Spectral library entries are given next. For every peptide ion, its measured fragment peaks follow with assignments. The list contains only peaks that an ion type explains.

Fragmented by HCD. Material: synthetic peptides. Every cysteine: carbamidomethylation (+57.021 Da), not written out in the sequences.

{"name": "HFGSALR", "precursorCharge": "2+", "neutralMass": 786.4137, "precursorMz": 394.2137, "peakList": [[110.071, 1.000, "imm. H"], [112.087, 0.016, "imm. R-17"], [120.081, 0.056, "imm. F"], [157.133, 0.021, "int AL-28"], [158.092, 0.060, "y1-17"], [175.119, 0.206, "y1"], [185.128, 0.021, "int AL"], [198.087, 0.074, "int GSA-18"], [205.097, 0.027, "int FG"], [216.098, 0.037, "int GSA"], [257.139, 0.217, "a2"], [271.176, 0.084, "y2-17"], [274.118, 0.040, "int FGS-18"], [285.134, 0.093, "b2"], [288.202, 0.013, "y2"], [292.129, 0.051, "int FGS"], [324.145, 0.021, "b3-18"], [329.181, 0.019, "int GSAL"], [342.213, 0.029, "y3-17"], [359.240, 0.015, "y3"], [363.166, 0.026, "int FGSA"], [429.246, 0.011, "y4-17"], [446.272, 0.020, "y4"], [482.215, 0.011, "b5-18"], [485.283, 0.018, "y5-18"], [486.268, 0.025, "y5-17"], [503.293, 0.228, "y5"], [632.351, 0.017, "y6-18"], [633.338, 0.024, "y6-17"], [650.362, 0.238, "y6"]]}
Confidence: 99%

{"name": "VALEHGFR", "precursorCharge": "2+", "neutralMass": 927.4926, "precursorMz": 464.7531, "peakList": [[102.055, 0.028, "imm. E"], [110.071, 0.292, "imm. H"], [112.086, 0.024, "imm. R-17"], [120.081, 0.067, "imm. F"], [143.118, 0.521, "a2"], [157.133, 0.251, "int AL-28"], [158.093, 0.059, "y1-17"], [171.113, 0.518, "b2"], [175.119, 0.263, "y1"], [185.128, 0.121, "int AL"], [195.088, 0.080, "int HG"], [205.097, 0.035, "int GF"], [215.139, 0.124, "int LE-28"], [243.134, 0.068, "int LE"], [249.097, 0.114, "int EH-18"], [258.637, 0.592, "y4^2"], [267.108, 0.098, "int EH"], [284.198, 0.049, "b3"], [314.152, 0.250, "y5-18^2"], [322.188, 0.062, "y2"], [323.158, 0.100, "y5^2"], [342.155, 0.036, "int HGF"], [362.183, 0.113, "y3-17"], [379.209, 0.503, "y3"], [379.701, 0.196, "y6^2"], [415.219, 0.194, "y7^2"], [437.215, 0.023, "int LEHG"], [451.230, 0.032, "int ALEH"], [456.236, 0.053, "precursor-17^2"], [499.240, 0.129, "y4-17"], [516.268, 1.000, "y4"], [627.300, 0.145, "y5-18"], [645.310, 0.698, "y5"], [741.366, 0.034, "y6-17"], [758.394, 0.581, "y6"], [812.411, 0.030, "y7-17"], [829.431, 0.411, "y7"]]}
Confidence: 99%

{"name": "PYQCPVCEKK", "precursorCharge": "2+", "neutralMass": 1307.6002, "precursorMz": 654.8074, "peakList": [[129.102, 0.187, "y1-18"], [130.086, 0.036, "y1-17"], [136.076, 0.025, "imm. Y"], [147.113, 0.204, "y1"], [233.128, 0.743, "a2"], [257.197, 0.030, "y2-18"], [261.123, 0.684, "b2"], [275.208, 0.326, "y2"], [289.096, 0.078, "int QC"], [290.081, 0.023, "int CE"], [292.129, 0.064, "int YQ"], [361.187, 0.060, "a3"], [386.240, 0.033, "y3-18"], [389.182, 0.695, "b3"], [404.249, 0.076, "y3"], [418.176, 0.042, "int CEK"], [452.160, 0.034, "int YQC"], [460.719, 0.026, "y7^2"], [486.202, 0.053, "int PVCE"], [515.744, 0.235, "y8-18^2"], [516.237, 0.358, "y8-17^2"], [521.217, 0.139, "a4"], [524.750, 0.507, "y8^2"], [532.187, 0.024, "b4-17"], [549.213, 0.518, "b4"], [564.282, 0.196, "y4"], [606.281, 0.818, "y9^2"], [614.297, 0.100, "int PVCEK"], [645.803, 0.522, "precursor-18^2"], [646.300, 0.741, "precursor-17^2"], [663.347, 0.040, "y5"], [728.308, 0.023, "b6-17"], [742.393, 0.035, "y6-18"], [745.334, 0.199, "b6"], [760.402, 1.000, "y6"], [902.417, 0.045, "y7-18"], [903.410, 0.091, "y7-17"], [905.361, 0.075, "b7"], [920.433, 0.947, "y7"], [1006.416, 0.023, "a8"], [1030.483, 0.080, "y8-18"], [1031.467, 0.319, "y8-17"], [1034.407, 0.292, "b8"], [1048.491, 0.843, "y8"], [1162.506, 0.171, "b9"], [1211.554, 0.209, "y9"]]}
Confidence: 99%

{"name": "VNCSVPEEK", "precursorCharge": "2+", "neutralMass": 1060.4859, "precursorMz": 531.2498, "peakList": [[129.102, 0.062, "y1-18"], [130.087, 0.026, "y1-17"], [133.043, 0.067, "imm. C(cam)"], [147.112, 0.054, "y1"], [186.123, 0.047, "a2"], [197.092, 0.140, "b2-17"], [199.107, 0.036, "int PE-28"], [214.118, 0.152, "b2"], [227.103, 0.077, "int PE"], [248.070, 0.027, "int CS"], [258.145, 0.121, "y2-18"], [275.080, 0.043, "int NC"], [276.155, 0.185, "y2"], [329.127, 0.075, "int CSV-18"], [347.140, 0.040, "int CSV"], [356.145, 0.177, "int PEE"], [357.117, 0.038, "b3-17"], [374.150, 0.057, "b3"], [387.184, 0.061, "y3-18"], [405.198, 0.041, "y3"], [424.695, 0.032, "y7^2"], [443.169, 0.029, "b4-18"], [484.241, 0.065, "y4-18"], [502.250, 1.000, "y4"], [601.320, 0.117, "y5"], [688.352, 0.091, "y6"], [848.380, 0.117, "y7"], [945.392, 0.048, "y8-17"], [962.420, 0.059, "y8"]]}
Confidence: 99%

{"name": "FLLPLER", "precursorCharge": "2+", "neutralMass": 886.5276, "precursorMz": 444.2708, "peakList": [[120.081, 0.414, "imm. F"], [175.119, 0.127, "y1"], [183.149, 0.031, "int LP-28"], [211.144, 0.036, "int LP"], [233.165, 0.731, "a2"], [257.653, 0.188, "y4^2"], [261.160, 0.424, "b2"], [287.134, 0.019, "y2-17"], [304.161, 0.025, "y2"], [314.194, 0.022, "y5^2"], [340.187, 0.026, "int PLE"], [400.218, 0.015, "y3-17"], [417.245, 0.062, "y3"], [496.290, 0.017, "y4-18"], [497.272, 0.078, "y4-17"], [514.298, 1.000, "y4"], [609.373, 0.019, "y5-18"], [610.359, 0.034, "y5-17"], [627.383, 0.561, "y5"], [740.467, 0.081, "y6"]]}
Confidence: 99%

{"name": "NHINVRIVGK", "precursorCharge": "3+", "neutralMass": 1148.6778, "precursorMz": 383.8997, "peakList": [[110.071, 0.031, "imm. H"], [129.102, 0.139, "y1-18"], [130.086, 0.052, "y1-17"], [147.113, 0.059, "y1"], [204.134, 0.036, "y2"], [224.114, 0.027, "a2"], [235.083, 0.087, "b2-17"], [252.109, 0.201, "b2"], [345.885, 0.276, "y9^3"], [365.191, 0.041, "b3"], [367.707, 0.051, "b6^2"], [377.900, 0.069, "precursor-18^3"], [378.225, 1.000, "precursor-17^3"], [393.253, 0.068, "y7^2"], [424.247, 0.039, "b7^2"], [449.795, 0.512, "y8^2"], [473.781, 0.041, "b8^2"], [493.780, 0.063, "b9-17^2"], [502.294, 0.187, "b9^2"]]}
Confidence: 99%